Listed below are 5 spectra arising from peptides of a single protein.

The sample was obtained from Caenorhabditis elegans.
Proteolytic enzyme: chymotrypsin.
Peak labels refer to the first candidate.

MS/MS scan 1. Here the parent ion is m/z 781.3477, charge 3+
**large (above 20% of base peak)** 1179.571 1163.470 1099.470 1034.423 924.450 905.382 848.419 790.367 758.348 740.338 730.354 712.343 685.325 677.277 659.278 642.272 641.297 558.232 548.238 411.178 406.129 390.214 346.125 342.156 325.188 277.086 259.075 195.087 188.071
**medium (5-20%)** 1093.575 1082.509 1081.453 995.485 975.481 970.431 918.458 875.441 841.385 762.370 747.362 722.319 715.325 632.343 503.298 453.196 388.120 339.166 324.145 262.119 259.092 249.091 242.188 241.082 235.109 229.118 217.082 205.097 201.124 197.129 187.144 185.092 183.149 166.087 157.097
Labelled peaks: 157.097 is int(PS-CO), 185.092 is int(PS), 195.087 is b2, 201.124 is int(TV), 205.097 is y1, 217.082 is int(SE), 235.109 is int(FS), 241.082 is int(EE-H2O), 242.188 is int(IK), 249.091 is int(M[Oxidation]E-CO), 259.075 is int(M[Oxidation]E-H2O), 259.092 is int(EE), 262.119 is y2, 277.086 is int(M[Oxidation]E), 324.145 is b3-H2O, 342.156 is b3, 346.125 is int(TDE), 388.120 is int(M[Oxidation]EE-H2O), 390.214 is y3, 406.129 is int(M[Oxidation]EE), 411.178 is b4-H2O, 453.196 is b8++, 503.298 is y4, 548.238 is int(PSFTD), 558.232 is b5, 632.343 is y5, 659.278 is b6, 677.277 is int(PSFTDE), 730.354 is a7, 740.338 is b7-H2O, 747.362 is y6, 758.348 is b7, 841.385 is b8-CH4SO, 848.419 is y7, 905.382 is b8, 970.431 is b9-CH4SO, 995.485 is y8, 1034.423 is b9, 1082.509 is y9, 1099.470 is b10-CH4SO, 1163.470 is b10, 1179.571 is y10
Candidates, best first:
* HGFSETVM[Oxidation]EEPSFTDEIKGW, 99%

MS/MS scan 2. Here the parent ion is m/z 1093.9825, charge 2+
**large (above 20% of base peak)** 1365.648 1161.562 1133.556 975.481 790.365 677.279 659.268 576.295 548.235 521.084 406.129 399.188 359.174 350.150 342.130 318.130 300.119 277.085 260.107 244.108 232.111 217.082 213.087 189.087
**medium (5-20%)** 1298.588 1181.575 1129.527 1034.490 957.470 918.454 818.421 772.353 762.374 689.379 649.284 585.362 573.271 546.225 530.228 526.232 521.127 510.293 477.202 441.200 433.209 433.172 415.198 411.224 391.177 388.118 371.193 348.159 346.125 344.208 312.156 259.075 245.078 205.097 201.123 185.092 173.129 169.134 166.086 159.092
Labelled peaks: 159.092 is imm W, 189.087 is a2, 205.097 is y1, 217.082 is b2, 300.119 is b3-H2O, 318.130 is b3, 346.125 is int(TDE), 348.159 is int(TVM[Oxidation]), 388.118 is int(M[Oxidation]EE-H2O), 391.177 is y2, 399.188 is b4-H2O, 406.129 is int(M[Oxidation]EE), 433.209 is int(PSFT), 477.202 is int(ETVM[Oxidation]), 546.225 is b5-H2O, 548.235 is int(PSFTD), 576.295 is y4, 677.279 is int(PSFTDE), 689.379 is y5, 818.421 is y6, 1034.490 is y8, 1365.648 is y11
Candidates, best first:
* SETVM[Oxidation]EEPSFTDEIKGWW, 99%

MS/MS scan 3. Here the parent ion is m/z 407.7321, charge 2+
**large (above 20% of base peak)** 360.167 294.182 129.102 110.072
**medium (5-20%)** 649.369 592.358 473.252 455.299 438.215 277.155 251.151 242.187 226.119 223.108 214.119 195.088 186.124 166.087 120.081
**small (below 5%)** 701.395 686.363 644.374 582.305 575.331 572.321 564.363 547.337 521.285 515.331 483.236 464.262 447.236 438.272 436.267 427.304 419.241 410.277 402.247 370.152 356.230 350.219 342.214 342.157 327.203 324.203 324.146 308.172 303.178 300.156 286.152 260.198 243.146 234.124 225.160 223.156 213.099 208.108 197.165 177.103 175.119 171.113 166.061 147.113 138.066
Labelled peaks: 110.072 is imm H, 120.081 is imm F, 166.087 is y1, 223.108 is y2, 226.119 is b2-NH3, 243.146 is b2, 308.172 is int(LHG), 324.203 is b3-H2O, 327.203 is int(NVL), 342.157 is y3-H2O, 342.214 is b3, 350.219 is int(VLH), 360.167 is y3, 427.304 is a4, 438.272 is b4-NH3, 455.299 is b4, 464.262 is int(NVLH), 473.252 is y4, 564.363 is a5, 572.321 is y5, 575.331 is b5-NH3, 592.358 is b5, 686.363 is y6
Candidates, best first:
* KNVLHGF, 99%

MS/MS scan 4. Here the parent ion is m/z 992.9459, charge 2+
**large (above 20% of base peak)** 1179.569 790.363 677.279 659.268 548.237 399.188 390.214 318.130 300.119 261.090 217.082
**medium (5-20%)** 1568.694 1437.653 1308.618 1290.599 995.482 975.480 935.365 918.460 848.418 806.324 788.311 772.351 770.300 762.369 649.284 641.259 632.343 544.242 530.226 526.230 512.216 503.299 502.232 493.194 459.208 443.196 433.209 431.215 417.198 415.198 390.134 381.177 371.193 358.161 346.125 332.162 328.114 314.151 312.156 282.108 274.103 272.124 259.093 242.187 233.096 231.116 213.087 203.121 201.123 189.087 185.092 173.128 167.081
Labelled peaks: 167.081 is int(PS-H2O), 173.128 is int(TV-CO), 185.092 is int(PS), 189.087 is a2, 201.123 is int(TV), 203.121 is int(VM-CO), 217.082 is b2, 231.116 is int(VM), 233.096 is int(ME-CO), 242.187 is int(IK), 259.093 is int(EE), 261.090 is int(ME), 300.119 is b3-H2O, 314.151 is int(TVM-H2O), 318.130 is b3, 328.114 is int(TDE-H2O), 332.162 is int(TVM), 346.125 is int(TDE), 358.161 is int(DEI), 390.134 is int(MEE), 390.214 is y3, 399.188 is b4-H2O, 417.198 is b4, 433.209 is int(PSFT), 459.208 is int(TDEI), 493.194 is int(FTDE), 503.299 is y4, 530.226 is b5-H2O, 548.237 is b5, 632.343 is y5, 649.284 is a6, 659.268 is b6-H2O, 677.279 is b6, 788.311 is b7-H2O, 806.324 is b7, 848.418 is y7, 995.482 is y8, 1179.569 is y10, 1290.599 is y11-H2O, 1308.618 is y11, 1437.653 is y12, 1568.694 is y13
Candidates, best first:
* SETVMEEPSFTDEIKGW, 99%

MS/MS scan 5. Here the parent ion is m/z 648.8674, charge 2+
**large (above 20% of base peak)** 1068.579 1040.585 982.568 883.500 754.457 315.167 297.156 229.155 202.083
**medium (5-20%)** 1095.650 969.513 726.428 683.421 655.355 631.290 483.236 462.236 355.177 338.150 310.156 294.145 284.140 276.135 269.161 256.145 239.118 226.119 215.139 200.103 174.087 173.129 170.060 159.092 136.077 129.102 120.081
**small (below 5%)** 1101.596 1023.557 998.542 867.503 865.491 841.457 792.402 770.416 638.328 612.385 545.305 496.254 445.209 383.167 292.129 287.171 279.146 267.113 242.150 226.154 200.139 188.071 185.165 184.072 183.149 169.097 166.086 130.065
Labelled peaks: 174.087 is a2, 184.072 is b2-H2O, 202.083 is b2, 229.155 is y2, 287.171 is a3, 297.156 is b3-H2O, 315.167 is b3, 612.385 is y6, 683.421 is y7, 754.457 is y8, 841.457 is b8, 865.491 is y9-H2O, 883.500 is y9, 969.513 is b10, 982.568 is y10, 1040.585 is a11, 1068.579 is b11, 1095.650 is y11
Candidates, best first:
* NSIVEAARAGVPL, 99%

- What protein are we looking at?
  Putative UDP-glucuronosyltransferase ugt-46 (ugt-46, Q10941).

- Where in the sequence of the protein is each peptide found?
  KNVLHGF (84-90), HGFSETVMEEPSFTDEIKGW (88-107), SETVMEEPSFTDEIKGW (91-107), SETVMEEPSFTDEIKGWW (91-108), NSIVEAARAGVPL (376-388).

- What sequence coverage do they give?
  A total of 38 of 531 residues (7%).